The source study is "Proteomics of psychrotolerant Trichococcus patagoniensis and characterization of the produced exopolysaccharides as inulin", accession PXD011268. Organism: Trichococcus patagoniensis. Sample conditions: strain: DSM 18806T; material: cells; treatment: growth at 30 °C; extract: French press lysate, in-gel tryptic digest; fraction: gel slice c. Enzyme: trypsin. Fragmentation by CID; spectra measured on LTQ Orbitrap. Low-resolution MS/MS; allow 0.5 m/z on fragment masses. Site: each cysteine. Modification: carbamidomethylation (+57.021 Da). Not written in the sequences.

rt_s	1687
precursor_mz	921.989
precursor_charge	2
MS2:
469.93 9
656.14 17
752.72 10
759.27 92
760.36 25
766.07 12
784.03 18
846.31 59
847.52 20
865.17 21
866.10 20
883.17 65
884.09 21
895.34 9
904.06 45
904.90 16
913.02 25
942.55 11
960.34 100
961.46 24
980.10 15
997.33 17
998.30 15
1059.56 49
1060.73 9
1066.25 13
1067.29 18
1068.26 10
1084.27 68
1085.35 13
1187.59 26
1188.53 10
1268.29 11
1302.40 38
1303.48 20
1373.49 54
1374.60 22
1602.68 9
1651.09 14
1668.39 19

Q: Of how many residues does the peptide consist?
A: It contains 17 residues.

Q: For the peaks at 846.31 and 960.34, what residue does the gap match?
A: Observed difference: 114.03. Matching residue: asparagine (N). Residue mass: 114.04.

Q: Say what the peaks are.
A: 759.27 (y7); 846.31 (y8 +S); 960.34 (y9 +N); 1059.56 (y10 +V); 1187.59 (y11 +Q); 1302.40 (y12 +D); 1373.49 (y13 +A); 469.93 (b4); 656.14 (b6 +AD); 784.03 (b7 +Q); 883.17 (b8 +V); 997.33 (b9 +N); 1084.27 (b10 +S); 1268.29 (b12 +PS); 766.07 (b7-H2O); 1066.25 (b10-H2O); 1067.29 (b10-NH3); 865.17 (b8-H2O or y16++); 913.02 (precursor-H2O++); 760.36 (y7 isotope); 884.09 (b8 isotope); 961.46 (y9 isotope); 1060.73 (y10 isotope); 1068.26 (b10-NH3 isotope); 1085.35 (b10 isotope); 1188.53 (y11 isotope); 1303.48 (y12 isotope); 1374.60 (y13 isotope)

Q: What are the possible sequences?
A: LQDIADQVNSPSSTVLR (very strong, 99%)